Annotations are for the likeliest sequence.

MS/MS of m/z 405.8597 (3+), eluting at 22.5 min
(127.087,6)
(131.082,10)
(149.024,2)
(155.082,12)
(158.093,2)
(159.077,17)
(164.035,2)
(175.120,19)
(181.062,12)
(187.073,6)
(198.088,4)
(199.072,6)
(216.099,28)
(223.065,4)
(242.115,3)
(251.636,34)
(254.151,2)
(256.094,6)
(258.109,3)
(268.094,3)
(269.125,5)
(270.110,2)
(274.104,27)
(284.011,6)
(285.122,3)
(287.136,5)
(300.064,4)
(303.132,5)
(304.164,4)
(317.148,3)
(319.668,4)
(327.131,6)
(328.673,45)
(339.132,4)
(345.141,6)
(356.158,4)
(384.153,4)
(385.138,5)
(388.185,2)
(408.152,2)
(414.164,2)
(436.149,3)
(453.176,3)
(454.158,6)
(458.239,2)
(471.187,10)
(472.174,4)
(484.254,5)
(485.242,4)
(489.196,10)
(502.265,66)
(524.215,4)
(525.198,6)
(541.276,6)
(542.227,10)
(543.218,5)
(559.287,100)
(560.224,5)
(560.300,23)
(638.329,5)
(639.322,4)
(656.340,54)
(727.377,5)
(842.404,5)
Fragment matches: 127.09 [PG-CO internal] | 131.08 [SA-CO internal] | 155.08 [PG internal] | 158.09 [y1-NH3] | 159.08 [SA internal] | 175.12 [y1] | 187.07 [AD internal] | 198.09 [b2-H2O] | 199.07 [b2-NH3] | 216.10 [b2] | 251.64 [y4^2] | 256.09 [SAD-H2O internal] | 258.11 [ADA internal] | 274.10 [SAD internal] | 285.12 [b3-H2O] | 287.14 [y2-NH3] | 303.13 [b3] | 304.16 [y2] | 319.67 [y6-H2O^2] | 328.67 [y6^2] | 345.14 [SADA internal] | 356.16 [b4-H2O] | 388.19 [y3-NH3] | 471.19 [b5-H2O] | 472.17 [b5-NH3] | 484.25 [y4-H2O] | 485.24 [y4-NH3] | 489.20 [b5] | 502.27 [y4] | 541.28 [y5-H2O] | 542.23 [b6-H2O] | 559.29 [y5] | 638.33 [y6-H2O] | 656.34 [y6] | 727.38 [y7] | 842.40 [y8]
Shortlist:
1. SQSADAPGPTER [99%]
PTMs: none
Calculated monoisotopic mass: 1214.5527 Da
Precursor mass error: +3.7 ppm
Bonds covered: 9 of 11
Protein: Homer protein homolog 3 (HOMER3, Q9NSC5)
Measured neutral mass: 1214.557 Da

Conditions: Sample source (organism): Homo sapiens. Digestion was done with trypsin. The technique used to fragment the peptides was HCD.